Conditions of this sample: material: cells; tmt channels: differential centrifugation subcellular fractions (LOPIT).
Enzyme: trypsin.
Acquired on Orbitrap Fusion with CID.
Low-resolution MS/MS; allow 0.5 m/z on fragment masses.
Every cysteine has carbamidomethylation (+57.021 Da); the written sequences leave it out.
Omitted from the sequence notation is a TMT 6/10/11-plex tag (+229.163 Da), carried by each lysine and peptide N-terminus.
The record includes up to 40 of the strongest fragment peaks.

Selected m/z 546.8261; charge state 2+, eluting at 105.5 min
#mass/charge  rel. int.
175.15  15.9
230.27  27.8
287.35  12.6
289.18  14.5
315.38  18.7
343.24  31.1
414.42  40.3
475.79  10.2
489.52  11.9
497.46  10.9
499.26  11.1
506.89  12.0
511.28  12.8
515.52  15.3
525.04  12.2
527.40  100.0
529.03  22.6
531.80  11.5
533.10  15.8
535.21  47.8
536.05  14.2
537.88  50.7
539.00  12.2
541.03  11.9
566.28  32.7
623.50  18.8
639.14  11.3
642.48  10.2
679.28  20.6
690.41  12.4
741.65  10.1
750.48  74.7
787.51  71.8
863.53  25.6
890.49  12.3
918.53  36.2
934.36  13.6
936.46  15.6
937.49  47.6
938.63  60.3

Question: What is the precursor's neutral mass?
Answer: Subtract 1.00728 from the m/z and multiply the result by 2: 1091.638 Da.

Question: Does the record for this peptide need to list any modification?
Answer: No reportable modification.

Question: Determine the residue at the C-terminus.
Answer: Arginine [R].

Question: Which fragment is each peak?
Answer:
175.15 y1
566.28 y4
679.28 y5
750.48 y6
343.24 b1
414.42 b2
527.40 b3
787.51 b5
918.53 b6
289.18 y2-NH3
315.38 a1
499.26 a3
537.88 p-H2O²⁺

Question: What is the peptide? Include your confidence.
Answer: LALPYMR 98%

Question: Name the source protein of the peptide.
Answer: Apoptosis inhibitory 5 (PAPYR_4400, A0ABQ8UMG6), residues 293 to 299.